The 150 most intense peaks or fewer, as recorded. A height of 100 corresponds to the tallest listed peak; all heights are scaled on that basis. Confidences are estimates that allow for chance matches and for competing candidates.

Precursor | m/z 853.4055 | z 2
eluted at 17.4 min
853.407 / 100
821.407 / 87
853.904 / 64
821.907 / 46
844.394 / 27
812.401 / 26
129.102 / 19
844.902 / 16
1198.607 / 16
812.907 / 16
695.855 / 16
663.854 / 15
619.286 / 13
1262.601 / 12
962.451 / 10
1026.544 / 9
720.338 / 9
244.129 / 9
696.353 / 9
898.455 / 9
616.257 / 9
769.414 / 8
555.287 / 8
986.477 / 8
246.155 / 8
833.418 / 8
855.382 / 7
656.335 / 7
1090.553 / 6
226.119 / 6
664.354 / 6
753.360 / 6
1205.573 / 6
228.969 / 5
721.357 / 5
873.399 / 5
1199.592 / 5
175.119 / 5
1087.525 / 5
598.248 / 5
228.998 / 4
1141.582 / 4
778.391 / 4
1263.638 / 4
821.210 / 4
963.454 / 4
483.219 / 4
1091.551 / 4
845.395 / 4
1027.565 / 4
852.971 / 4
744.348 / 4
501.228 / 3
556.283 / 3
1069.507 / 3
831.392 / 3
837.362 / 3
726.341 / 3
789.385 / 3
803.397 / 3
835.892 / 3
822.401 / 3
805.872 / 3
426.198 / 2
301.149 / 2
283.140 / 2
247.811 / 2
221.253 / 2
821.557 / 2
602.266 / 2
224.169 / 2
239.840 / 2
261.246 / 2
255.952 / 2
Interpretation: EADKGDKEITPM[Oxidation]EAR - near certain
Chemical formula: C69H116N20O28S
Theoretical neutral mass: 1704.7989 Da
Share of listed intensity explained: 78%
Bond coverage: 11 of 14
Annotation:
175.12	y1
246.16	y2
301.15	internal DKG
426.20	b4-H2O
483.22	b5-H2O
501.23	b5
555.29	y5-CH4SO
598.25	b6-H2O
602.27	y5-NH3
616.26	b6
619.29	y5
656.34	y6-CH4SO
663.85	y12-CH4SO^2+
664.35	y12-CH4SO^2+ iso1
695.86	y12^2+
696.35	y12^2+ iso1
720.34	y6
726.34	b7-H2O
744.35	b7
753.36	y13^2+
769.41	y7-CH4SO
821.41	parent-CH4SO^2+
821.91	parent-CH4SO^2+ iso1
833.42	y7
844.39	parent-H2O^2+
844.90	parent-H2O^2+ iso1
845.40	a8
853.41	parent^2+
853.90	parent^2+ iso1
855.38	b8-H2O
873.40	b8
898.46	y8-CH4SO
962.45	y8
963.45	y8 iso1
986.48	b9
1069.51	b10-H2O
1087.53	b10
1090.55	y9
1091.55	y9 iso1
1141.58	y10-CH4SO
1198.61	y11-CH4SO
1205.57	y10
1262.60	y11

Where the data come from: Experimental condition: organism: Metallosphaera javensis; material: whole cells; treatment: none (host monoculture). Cleavage enzyme: trypsin. How were the spectra acquired? On Orbitrap Exploris 480, using HCD.